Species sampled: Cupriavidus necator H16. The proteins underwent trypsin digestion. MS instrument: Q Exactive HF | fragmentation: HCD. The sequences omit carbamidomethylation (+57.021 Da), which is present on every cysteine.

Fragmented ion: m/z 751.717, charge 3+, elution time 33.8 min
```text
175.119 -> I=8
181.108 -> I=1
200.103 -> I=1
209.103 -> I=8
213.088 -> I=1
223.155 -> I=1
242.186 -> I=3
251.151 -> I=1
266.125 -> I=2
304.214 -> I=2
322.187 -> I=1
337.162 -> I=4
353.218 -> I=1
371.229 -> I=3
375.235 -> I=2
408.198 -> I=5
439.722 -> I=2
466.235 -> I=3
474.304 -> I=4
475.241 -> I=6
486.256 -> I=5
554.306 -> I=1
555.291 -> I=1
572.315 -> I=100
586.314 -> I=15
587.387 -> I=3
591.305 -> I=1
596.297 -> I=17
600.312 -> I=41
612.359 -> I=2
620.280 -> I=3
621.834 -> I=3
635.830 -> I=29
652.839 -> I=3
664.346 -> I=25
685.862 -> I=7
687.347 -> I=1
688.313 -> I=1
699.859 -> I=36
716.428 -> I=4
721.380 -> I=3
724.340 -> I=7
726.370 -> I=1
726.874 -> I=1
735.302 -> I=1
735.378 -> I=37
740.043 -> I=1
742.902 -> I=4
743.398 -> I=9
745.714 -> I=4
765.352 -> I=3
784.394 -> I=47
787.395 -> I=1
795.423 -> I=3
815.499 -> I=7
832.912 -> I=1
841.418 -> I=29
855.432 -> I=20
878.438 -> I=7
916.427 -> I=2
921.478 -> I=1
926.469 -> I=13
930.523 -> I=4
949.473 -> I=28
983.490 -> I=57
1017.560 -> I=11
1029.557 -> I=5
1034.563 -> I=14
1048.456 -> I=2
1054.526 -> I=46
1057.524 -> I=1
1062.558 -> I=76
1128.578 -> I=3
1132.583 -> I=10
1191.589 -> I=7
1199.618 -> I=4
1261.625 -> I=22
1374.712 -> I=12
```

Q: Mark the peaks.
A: y1 +R 175.119; y6 572.315; y7 +D 687.347; y8 +P 784.394; y9 +A 855.432; y10 +A 926.469; y11 +G 983.490; y12 +A 1054.526; y13 +H 1191.589; y13 2+ 596.297; y14 2+ +L 652.839; y17 2+ +TLA 795.423; b7 765.352; b8 +L 878.438; b8 2+ 439.722; b9 +A 949.473; b9 2+ 475.241; b10 +L 1062.558; b11 +H 1199.618; b11 2+ 600.312; b12 2+ +A 635.830; b13 2+ +G 664.346; b14 2+ +A 699.859; b15 2+ +A 735.378; b17 2+ +PD 841.418; y6-H2O 554.306; y6-NH3 555.291; b9-H2O 2+ 466.235; b11-H2O 2+ 591.305; b15-H2O 2+ 726.370; b17-NH3 2+ 832.912; a9 921.478; a10 1034.563; p-H2O 3+ 745.714; internal HA-CO 181.108; internal AGA 200.103; internal HA 209.103; internal PD 213.088; internal LH-CO 223.155; internal LH 251.151; internal HAG 266.125; internal ALH 322.187; internal HAGA 337.162; b15-H2O 2+ iso1 726.874

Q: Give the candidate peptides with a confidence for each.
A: SGTRFDTLALHAGAAPDPATGAR
Estimated confidence: 99%
Next best: none in contention